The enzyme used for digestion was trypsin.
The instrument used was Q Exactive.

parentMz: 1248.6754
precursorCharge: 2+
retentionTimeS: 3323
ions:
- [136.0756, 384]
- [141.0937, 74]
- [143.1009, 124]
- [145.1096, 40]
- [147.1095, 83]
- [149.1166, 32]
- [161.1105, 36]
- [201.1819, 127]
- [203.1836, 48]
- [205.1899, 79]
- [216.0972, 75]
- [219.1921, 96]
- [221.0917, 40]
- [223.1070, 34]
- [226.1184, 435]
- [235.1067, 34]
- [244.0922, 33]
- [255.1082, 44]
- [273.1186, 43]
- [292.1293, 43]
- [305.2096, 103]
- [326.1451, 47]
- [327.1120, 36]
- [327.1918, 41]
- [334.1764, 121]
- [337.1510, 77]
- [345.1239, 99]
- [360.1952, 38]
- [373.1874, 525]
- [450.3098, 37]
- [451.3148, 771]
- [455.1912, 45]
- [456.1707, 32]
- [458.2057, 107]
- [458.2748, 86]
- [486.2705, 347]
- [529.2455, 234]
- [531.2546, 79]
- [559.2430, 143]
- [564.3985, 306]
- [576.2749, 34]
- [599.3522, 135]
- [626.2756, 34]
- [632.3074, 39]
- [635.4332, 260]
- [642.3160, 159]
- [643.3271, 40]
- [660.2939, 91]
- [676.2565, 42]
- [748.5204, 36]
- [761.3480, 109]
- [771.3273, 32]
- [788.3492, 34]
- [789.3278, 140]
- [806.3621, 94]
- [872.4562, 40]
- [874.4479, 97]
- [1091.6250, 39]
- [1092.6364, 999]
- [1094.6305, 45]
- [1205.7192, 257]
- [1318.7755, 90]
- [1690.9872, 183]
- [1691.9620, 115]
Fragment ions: 1092.6364: y7+, 451.3148: y1+, 373.1874: int. PQF, 226.1184: int. PQ, 136.0756: Imm-Y, 486.2705: int. PQFI, 564.3985: y2+, 635.4332: y3+, 1205.7192: y8+, 529.2455: int. PSC[Carbamidomethyl]IA, 1690.9872: y12+, 559.2430: b6-NH3+, 789.3278: b8-NH3+, 599.3522: int. PQFII, 334.1764: b3+, 458.2057: int. IPSC[Carbamidomethyl], 305.2096: tag ion, 345.1239: int. PSC[Carbamidomethyl], 806.3621: b8+, 660.2939: b7-NH3+, 216.0972: int. NT, 255.1082: int. GNT-H2O, 292.1293: int. GYA, 273.1186: int. GNT, 221.0917: int. GY, 748.5204: y4+, 327.1120: int. PSC[Carbamidomethyl]-H2O, 235.1067: int. YA, 576.2749: b6+, 788.3492: b8-H2O+
Match: LGYAGNTEPQFIIPSC[Carbamidomethyl]IAIK[iTRAQ8plex]
Match confidence: 90%
Bonds covered: 9 of 19
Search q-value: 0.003
Precursor neutral mass: 2495.336 Da
Order not fixed by the main ion series: L1-Y3, A4-N6, T7-E8, P9-I12, P14-C16